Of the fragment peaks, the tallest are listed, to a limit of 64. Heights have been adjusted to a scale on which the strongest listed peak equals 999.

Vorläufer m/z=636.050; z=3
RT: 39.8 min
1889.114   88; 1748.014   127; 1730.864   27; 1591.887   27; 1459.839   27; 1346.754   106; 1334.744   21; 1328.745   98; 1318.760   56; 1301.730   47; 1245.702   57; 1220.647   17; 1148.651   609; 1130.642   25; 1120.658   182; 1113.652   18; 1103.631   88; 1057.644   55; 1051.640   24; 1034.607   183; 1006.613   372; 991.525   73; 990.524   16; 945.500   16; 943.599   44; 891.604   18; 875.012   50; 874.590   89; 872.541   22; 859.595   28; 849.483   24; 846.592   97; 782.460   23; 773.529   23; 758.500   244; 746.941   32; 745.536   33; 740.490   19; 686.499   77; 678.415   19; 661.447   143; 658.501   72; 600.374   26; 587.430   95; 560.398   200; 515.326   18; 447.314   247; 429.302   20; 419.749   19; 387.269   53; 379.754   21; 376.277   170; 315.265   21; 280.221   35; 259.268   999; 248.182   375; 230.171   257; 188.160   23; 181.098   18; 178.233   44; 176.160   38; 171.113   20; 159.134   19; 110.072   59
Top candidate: (tmt)-K(tmt)VSTC(cam)NPTLAK(tmt) (high)
Mods: a TMT 6/10/11-plex tag on the N-terminus, a TMT 6/10/11-plex tag on K1, carbamidomethylation on C5 and a TMT 6/10/11-plex tag on K11
Chemical formula: C75[13C]12H151N18[15N]3O23S
Theoretical neutral mass: 1905.1326 Da
Bonds covered: 9 of 10
Peptide ends: one end was not made by the enzyme
Order not shown by the fragments: T4-C5
Identified fragments:
mz,ion
230.171,intact tag
376.277,y1
379.754,y5^2+
387.269,b3^2+
429.302,y2-H2O
447.314,y2
560.398,y3
587.430,b1
658.501,a2
661.447,y4
686.499,b2
740.490,y5-H2O
745.536,a3
758.500,y5
773.529,b3
872.541,y6
1006.613,a5
1034.607,b5
1120.658,a6
1130.642,b6-H2O
1148.651,b6
1220.647,y9
1245.702,b7
1318.760,a8
1328.745,b8-H2O
1346.754,b8
1459.839,b9

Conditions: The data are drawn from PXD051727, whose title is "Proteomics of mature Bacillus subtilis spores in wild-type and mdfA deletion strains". The sample under study is from Bacillus subtilis PY79. Sample conditions: strain: PY79; material: mature spores; extract: high pH reversed-phase peptide fraction; fraction: 7. Proteins were proteolysed with trypsin. Spectra from Orbitrap Fusion.